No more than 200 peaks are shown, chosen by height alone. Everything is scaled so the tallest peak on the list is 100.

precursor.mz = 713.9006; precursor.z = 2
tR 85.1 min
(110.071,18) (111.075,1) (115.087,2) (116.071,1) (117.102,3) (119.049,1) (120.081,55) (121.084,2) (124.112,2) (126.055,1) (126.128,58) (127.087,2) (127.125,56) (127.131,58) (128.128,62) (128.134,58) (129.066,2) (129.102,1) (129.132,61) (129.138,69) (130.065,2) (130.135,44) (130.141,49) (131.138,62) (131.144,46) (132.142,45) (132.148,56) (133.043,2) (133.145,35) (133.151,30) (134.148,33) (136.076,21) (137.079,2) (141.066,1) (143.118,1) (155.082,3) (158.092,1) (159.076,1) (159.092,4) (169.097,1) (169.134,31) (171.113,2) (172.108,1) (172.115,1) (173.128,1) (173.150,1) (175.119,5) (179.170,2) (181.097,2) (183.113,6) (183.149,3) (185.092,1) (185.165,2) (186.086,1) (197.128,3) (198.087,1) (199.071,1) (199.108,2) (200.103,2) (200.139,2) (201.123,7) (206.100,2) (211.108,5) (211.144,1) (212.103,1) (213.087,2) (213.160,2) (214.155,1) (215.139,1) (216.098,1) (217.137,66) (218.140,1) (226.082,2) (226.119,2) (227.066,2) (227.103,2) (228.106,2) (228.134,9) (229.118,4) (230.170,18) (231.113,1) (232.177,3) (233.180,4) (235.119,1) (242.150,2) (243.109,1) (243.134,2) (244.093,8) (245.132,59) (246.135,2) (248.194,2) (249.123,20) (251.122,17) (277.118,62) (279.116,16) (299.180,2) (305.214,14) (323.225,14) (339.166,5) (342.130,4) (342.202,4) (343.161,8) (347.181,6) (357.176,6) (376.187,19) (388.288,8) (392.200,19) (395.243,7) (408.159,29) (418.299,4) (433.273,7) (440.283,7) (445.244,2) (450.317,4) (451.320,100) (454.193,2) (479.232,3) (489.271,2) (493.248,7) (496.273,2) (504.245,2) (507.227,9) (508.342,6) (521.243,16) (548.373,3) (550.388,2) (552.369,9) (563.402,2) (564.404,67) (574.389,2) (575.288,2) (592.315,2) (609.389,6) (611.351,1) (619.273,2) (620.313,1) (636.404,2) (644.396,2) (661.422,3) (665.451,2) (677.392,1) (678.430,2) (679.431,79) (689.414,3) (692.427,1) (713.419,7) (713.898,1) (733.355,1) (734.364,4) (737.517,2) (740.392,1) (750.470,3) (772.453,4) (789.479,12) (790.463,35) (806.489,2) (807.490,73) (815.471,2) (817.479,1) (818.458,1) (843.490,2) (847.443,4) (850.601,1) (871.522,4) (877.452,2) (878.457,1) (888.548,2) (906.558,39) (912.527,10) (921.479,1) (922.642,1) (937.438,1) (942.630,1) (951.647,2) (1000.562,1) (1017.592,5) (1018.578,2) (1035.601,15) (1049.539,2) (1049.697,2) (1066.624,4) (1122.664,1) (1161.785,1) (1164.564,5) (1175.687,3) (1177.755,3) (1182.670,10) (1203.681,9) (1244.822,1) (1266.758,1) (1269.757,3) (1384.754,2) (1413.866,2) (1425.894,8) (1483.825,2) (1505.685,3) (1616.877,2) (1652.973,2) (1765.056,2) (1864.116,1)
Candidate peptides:
  IMFEVQDLK(tmtpro) | firm
Calculated monoisotopic mass: 1425.7862 Da
Precursor error: +0.3 ppm
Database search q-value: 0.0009
Precursor neutral mass: 1425.787 Da
Matched peaks:
120.081 imm. F
121.084 imm. F iso1
126.128 tag reporter
127.125 tag reporter
127.131 tag reporter
128.128 tag reporter
128.134 tag reporter
129.132 tag reporter
129.138 tag reporter
130.135 tag reporter
130.141 tag reporter
131.138 tag reporter
131.144 tag reporter
132.142 tag reporter
132.148 tag reporter
133.145 tag reporter
133.151 tag reporter
134.148 tag reporter
200.139 int. VQ-CO
201.123 int. EV-CO
211.108 int. EV-H2O
216.098 int. QD-CO
217.137 a2
218.140 a2 iso1
228.134 int. VQ
229.118 int. EV
244.093 int. QD
245.132 b2
246.135 b2 iso1
249.123 int. FE-CO
251.122 int. MF-CO
277.118 int. FE
279.116 int. MF
305.214 cleaved tag
339.166 int. EVQ-H2O
343.161 int. VQD
357.176 int. EVQ
376.187 int. FEV
392.200 b3
395.243 y4-H2O^2
408.159 int. MFE
451.320 y1
493.248 a4
504.245 int. FEVQ
507.227 int. MFEV
521.243 b4
564.404 y2
592.315 a5
620.313 b5
661.422 y3-H2O
679.431 y3
713.898 parent^2
789.479 y4-H2O
790.463 y4-NH3
807.490 y4
888.548 y5-H2O
906.558 y5
1017.592 y6-H2O
1018.578 y6-NH3
1035.601 y6
1182.670 y7

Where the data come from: Material from Rattus norvegicus was analysed. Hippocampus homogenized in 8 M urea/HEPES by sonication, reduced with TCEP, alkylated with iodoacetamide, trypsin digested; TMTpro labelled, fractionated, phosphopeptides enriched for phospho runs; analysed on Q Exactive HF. Experimental condition: material: hippocampus; time: young adult (8 weeks old at start); tmt mix: ethanol gavage and water gavage rats; fraction: 1. Digestion enzyme: trypsin. For these measurements the instrument was Q Exactive HF.